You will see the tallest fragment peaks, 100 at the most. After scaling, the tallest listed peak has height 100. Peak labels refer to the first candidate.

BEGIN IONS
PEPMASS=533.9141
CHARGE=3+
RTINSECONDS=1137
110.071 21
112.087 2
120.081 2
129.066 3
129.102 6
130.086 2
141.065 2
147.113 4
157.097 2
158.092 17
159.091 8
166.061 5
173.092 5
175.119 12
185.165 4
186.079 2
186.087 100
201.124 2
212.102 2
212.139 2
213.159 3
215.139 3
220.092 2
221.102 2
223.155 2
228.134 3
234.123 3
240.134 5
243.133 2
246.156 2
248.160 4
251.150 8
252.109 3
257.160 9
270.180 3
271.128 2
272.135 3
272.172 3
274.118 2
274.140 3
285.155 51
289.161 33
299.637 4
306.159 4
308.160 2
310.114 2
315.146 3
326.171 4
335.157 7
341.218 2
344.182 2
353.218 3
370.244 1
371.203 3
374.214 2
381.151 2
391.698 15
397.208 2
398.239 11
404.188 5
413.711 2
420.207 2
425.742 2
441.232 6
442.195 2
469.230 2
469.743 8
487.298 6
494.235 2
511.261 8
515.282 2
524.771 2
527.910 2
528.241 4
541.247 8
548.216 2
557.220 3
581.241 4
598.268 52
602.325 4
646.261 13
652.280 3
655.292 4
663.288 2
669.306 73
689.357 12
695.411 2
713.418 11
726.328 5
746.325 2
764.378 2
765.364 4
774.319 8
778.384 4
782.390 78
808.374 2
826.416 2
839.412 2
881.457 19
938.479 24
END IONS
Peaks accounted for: 175.12 = y1; 374.21 = y3; 487.30 = y4; 602.33 = y5; 689.36 = y6; 826.42 = y7; 413.71 = y7^2; 371.20 = b3; 646.26 = b5; 774.32 = b6; 557.22 = b9^2; 158.09 = y1-NH3; 469.23 = y8-NH3^2; 120.08 = b2-NH3^2; 548.22 = b9-H2O^2; 746.33 = a6; 527.91 = prec-H2O^3; 528.24 = prec-NH3^3; 110.07 = H immonium; 112.09 = R-NH3 immonium
Putative peptide: RVDC(+57.02)DQHSDIAQR, 90%
Chemical formula: C62H102N24O24S
Monoisotopic mass: 1598.7220 Da
Bonds covered: 8 of 12
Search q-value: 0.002
Protein's organism: Bos taurus
Specificity: one end was not made by the enzyme

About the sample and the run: Derived from Bos taurus. Sample conditions: material: rod outer segment membranes. The proteins underwent trypsin digestion. Mass spectrometer Orbitrap Exploris 480, fragmentation HCD.